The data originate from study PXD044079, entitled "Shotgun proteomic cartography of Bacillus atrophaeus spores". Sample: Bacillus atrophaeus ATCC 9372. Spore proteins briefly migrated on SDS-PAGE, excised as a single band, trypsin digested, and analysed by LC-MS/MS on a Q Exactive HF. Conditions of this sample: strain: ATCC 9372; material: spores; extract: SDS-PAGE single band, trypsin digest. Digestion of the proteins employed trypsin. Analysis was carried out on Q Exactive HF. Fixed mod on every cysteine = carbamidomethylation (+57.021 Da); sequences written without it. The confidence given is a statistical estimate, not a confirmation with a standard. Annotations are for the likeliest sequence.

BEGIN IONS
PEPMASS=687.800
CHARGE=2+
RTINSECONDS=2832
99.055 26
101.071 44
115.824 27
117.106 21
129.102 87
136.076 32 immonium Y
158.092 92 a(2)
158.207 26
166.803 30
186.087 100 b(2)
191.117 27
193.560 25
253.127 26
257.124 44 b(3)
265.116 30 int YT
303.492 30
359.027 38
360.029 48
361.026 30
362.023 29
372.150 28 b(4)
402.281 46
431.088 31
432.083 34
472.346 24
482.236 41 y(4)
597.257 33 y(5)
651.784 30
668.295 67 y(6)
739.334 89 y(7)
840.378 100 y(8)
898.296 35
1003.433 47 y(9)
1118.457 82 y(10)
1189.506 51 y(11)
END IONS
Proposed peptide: NAADYTAADYSGR
Conf.: 0.99
Mods: none
Monoisotopic mass: 1373.5848 Da
Explained intensity: 54%
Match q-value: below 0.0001
Protein match: Transketolase (BATR1942_06975, A0ABM5LWU4)
Position in protein: 391-403